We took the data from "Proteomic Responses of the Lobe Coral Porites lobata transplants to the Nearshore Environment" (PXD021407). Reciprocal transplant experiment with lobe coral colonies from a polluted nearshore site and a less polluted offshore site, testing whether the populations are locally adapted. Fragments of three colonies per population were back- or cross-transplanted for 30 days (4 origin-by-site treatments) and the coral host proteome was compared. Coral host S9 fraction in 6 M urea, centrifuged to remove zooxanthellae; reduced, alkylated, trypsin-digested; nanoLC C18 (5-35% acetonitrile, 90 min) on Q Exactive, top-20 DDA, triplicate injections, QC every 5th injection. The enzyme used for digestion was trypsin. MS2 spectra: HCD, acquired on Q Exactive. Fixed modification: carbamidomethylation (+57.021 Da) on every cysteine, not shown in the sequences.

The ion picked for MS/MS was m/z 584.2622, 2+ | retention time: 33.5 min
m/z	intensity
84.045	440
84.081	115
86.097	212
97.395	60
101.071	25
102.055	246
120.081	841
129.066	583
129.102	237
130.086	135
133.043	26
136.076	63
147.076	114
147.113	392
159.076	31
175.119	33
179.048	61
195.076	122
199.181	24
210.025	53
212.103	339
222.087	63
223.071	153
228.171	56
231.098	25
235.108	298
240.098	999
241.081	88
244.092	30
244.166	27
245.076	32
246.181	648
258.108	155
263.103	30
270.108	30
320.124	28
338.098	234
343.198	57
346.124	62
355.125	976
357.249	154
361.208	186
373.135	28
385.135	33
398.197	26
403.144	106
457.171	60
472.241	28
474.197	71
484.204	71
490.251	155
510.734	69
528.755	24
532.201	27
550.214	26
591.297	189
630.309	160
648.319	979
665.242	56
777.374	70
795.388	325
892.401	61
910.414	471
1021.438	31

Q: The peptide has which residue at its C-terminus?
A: Lysine, K.

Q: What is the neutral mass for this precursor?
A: Computed: 1166.510 Da. Method: (m/z − 1.00728) × 2.

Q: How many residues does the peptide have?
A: It has 10 residues.

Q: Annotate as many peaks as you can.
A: {"y1 +K": 147.113, "y2 +V": 246.181, "y3 +D": 361.208, "y4 +E": 490.251, "y5 +T": 591.297, "y6 +G": 648.319, "y7 +F": 795.388, "y7^2": 398.197, "y8 +D": 910.414, "b2 +EQ": 258.108, "b3 +D": 373.135, "y1-H2O": 129.102, "y1-NH3": 130.086, "y2-H2O": 228.171, "y3-H2O": 343.198, "y4-H2O": 472.241, "y6-H2O": 630.309, "y7-H2O": 777.374, "y8-H2O": 892.401, "y9-NH3": 1021.438, "y9-H2O^2": 510.734, "b2-H2O": 240.098, "b2-NH3": 241.081, "b3-H2O": 355.125, "a1": 102.055, "internal GT": 159.076, "internal TE": 231.098, "internal DF-CO": 235.108, "internal QD": 244.092, "internal ED": 245.076, "internal DF": 263.103, "internal DFG": 320.124, "internal TED": 346.124, "internal GTED": 403.144, "imm. E-H2O": 84.045, "imm. K-NH3": 84.081, "imm. Q": 101.071, "imm. F": 120.081}

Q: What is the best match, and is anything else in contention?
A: EQDFGTEDVK (confidence 99%)

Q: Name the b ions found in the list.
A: b2 and b3.

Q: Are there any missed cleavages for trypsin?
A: The peptide contains none.

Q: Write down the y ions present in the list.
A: y1, y2, y3, y4, y5, y6, y7 and y8.

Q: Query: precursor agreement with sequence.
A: theoretical_mz=584.2619; error=+0.6 ppm.